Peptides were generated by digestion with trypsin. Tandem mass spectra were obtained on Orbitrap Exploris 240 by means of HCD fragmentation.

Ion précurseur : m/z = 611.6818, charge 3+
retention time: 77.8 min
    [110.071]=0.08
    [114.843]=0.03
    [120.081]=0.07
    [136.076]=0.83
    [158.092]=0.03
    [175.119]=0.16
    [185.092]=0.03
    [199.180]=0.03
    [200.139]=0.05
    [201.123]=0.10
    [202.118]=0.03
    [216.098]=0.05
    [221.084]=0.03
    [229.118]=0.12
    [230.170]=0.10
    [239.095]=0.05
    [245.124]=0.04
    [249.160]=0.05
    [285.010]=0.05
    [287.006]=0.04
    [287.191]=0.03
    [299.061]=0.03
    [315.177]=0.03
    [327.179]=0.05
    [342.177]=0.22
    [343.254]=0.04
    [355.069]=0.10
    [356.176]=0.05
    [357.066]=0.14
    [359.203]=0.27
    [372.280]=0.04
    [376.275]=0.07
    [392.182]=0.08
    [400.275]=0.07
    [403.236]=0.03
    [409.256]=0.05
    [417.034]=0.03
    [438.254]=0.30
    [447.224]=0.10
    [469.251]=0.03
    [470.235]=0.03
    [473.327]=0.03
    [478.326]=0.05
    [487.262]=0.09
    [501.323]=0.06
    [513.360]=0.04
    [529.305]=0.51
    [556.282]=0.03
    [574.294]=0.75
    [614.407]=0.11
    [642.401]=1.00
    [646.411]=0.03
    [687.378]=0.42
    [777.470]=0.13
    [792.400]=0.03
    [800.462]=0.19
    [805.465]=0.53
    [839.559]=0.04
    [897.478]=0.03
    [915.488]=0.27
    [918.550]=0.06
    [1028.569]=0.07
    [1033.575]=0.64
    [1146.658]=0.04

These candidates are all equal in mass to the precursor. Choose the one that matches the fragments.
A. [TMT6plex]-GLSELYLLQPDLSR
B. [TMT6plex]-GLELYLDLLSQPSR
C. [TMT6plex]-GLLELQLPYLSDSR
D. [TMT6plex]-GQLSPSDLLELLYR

[TMT6plex]-GLELYLDLLSQPSR, option B. Matched ions (b and y): 3 for A, 15 for B, 5 for C and 2 for D.

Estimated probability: 99%
Ion assignments:
mz,ion
136.076,immonium Y
158.092,y1-NH3
175.119,y1
185.092,internal PS
201.123,internal LS
216.098,internal SQ
229.118,internal LD
230.170,whole tag
245.124,y2-NH3
287.191,b1
342.177,y3-NH3
359.203,y3
372.280,a2
392.182,internal YLD
400.275,b2
469.251,y4-H2O
470.235,y4-NH3
487.262,y4
501.323,a3
556.282,y5-H2O
574.294,y5
614.407,a4
642.401,b4
687.378,y6
777.470,a5
800.462,y7
805.465,b5
897.478,y8-H2O
915.488,y8
918.550,b6
1028.569,y9
1033.575,b7
1146.658,b8